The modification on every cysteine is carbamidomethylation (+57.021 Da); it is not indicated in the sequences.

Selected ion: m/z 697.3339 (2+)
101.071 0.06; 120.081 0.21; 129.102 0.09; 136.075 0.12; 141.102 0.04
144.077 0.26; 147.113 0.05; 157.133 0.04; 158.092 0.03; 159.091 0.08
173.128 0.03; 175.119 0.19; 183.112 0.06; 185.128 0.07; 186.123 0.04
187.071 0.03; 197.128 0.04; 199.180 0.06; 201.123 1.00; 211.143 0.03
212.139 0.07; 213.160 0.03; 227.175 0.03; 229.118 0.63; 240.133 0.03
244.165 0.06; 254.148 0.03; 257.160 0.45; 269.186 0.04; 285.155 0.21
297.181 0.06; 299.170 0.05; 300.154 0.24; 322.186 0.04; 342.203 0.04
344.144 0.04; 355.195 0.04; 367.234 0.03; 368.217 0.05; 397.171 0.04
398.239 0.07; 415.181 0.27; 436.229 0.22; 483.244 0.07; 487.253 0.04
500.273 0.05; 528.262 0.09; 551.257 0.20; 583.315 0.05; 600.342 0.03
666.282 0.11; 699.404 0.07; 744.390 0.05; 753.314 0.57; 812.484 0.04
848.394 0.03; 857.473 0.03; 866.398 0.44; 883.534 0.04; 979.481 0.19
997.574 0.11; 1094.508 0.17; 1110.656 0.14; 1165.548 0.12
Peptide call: DLADLLSDDNFR
Conf.: 99%
Formula: C59H92N16O23 | Theoretical neutral mass: 1392.6521 Da | Mass error: +0.8 ppm | Share of listed intensity explained: 64% | Cleavages seen: 10 of 11 | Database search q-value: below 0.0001 | From protein: Glycerol-3-phosphate dehydrogenase [NAD(+)] (PHATRDRAFT_8975, B7FQ11) | Species: Phaeodactylum tricornutum | Observed mass: 1392.653 Da
Annotated peaks:
mz,ion
175.119,y1
322.186,y2
436.229,y3
551.257,y4
666.282,y5
753.314,y6
866.398,y7
979.481,y8
1094.508,y9
1165.548,y10
229.118,b2
300.154,b3
415.181,b4
528.262,b5
158.092,y1-NH3
848.394,y7-H2O
397.171,b4-H2O
201.123,a2
500.273,a5
157.133,internal LA-CO
185.128,internal LA
187.071,internal AD
199.180,internal LL-CO
227.175,internal LL
342.203,internal DLL
120.081,F immonium

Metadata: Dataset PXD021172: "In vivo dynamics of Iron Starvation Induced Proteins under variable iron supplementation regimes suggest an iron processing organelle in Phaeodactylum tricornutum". The specimen is from Phaeodactylum tricornutum. Conditions of this sample: material: cells. Proteolysis: trypsin. The experiment used Q Exactive Plus as its mass spectrometer.